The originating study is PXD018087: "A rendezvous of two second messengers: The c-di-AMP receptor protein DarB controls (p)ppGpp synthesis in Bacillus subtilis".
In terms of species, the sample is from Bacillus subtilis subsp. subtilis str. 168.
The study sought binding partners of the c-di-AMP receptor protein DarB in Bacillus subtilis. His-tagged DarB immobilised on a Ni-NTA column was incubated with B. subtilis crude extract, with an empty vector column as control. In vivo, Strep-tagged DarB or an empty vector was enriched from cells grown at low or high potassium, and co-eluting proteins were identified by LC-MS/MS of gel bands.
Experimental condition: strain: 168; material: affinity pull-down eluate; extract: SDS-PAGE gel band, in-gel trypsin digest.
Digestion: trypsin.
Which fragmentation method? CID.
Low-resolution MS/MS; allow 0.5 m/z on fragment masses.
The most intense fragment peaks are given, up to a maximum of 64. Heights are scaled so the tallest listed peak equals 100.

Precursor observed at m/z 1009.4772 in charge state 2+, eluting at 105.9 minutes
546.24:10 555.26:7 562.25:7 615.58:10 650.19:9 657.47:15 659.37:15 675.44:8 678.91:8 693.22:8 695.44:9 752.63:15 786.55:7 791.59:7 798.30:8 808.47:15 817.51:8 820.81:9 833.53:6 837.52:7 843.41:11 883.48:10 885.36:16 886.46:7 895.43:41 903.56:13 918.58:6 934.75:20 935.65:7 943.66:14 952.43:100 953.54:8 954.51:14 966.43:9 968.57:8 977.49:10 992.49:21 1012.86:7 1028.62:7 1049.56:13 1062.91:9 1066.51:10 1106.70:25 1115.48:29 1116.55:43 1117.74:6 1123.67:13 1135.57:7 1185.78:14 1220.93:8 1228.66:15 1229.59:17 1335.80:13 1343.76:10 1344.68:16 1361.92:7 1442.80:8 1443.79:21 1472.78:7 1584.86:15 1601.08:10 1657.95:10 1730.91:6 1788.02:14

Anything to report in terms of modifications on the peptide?
Yes, namely oxidation on M15.

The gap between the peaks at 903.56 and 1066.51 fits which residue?
Peak-to-peak difference 162.95; matches tyrosine (Y), residue mass 163.06.

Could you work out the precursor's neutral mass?
2016.940 Da [(m/z − 1.00728) × 2].

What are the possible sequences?
VSFEIVDLYGSDEEM(+15.99)LR 99%

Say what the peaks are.
546.24 y4-H2O, 657.47 b6-H2O, 675.44 b6, 808.47 y6, 895.43 y7, 903.56 b8, 952.43 y8, 953.54 y8 isotope, 1066.51 b9, 1115.48 y9, 1123.67 b10, 1228.66 y10, 1343.76 y11, 1442.80 y12, 1730.91 b15